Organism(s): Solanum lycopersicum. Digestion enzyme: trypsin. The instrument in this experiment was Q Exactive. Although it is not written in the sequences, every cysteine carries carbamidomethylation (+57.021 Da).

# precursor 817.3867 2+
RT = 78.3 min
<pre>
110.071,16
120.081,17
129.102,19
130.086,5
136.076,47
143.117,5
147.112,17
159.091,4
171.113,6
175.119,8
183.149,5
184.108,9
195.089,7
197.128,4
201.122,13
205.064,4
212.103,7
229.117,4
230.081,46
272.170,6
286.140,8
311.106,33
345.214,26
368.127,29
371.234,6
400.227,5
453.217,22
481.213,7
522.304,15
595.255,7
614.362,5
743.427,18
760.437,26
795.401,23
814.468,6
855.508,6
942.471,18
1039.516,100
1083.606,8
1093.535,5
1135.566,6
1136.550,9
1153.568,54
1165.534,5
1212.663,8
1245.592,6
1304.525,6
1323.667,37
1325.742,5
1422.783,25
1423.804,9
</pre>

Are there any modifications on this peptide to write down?
Yes, the peptide is modified: oxidation on M2.

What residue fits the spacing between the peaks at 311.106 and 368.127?
For a gap of 57.021, the match is glycine (G), with residue mass 57.021.

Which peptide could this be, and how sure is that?
YM(ox)GINPFGTDAYLR, very high

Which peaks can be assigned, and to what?
F immonium 120.081, Y immonium 136.076, int GI-CO 143.117, int GI 171.113, y1 175.119, int NP-CO 184.108, int M(ox)G 205.064, int NP 212.103, b2 311.106, b3 368.127, a4 453.217, b4 481.213, y4 522.304, b5 595.255, y7 795.401, y8 942.471, y9 1039.516, y10-H2O 1135.566, y10-NH3 1136.550, y10 1153.568, y12 1323.667

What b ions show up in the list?
b2, b3, b4 and b5.

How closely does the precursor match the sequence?
The mass error is -1.1 ppm, as the calculated m/z is 817.3876.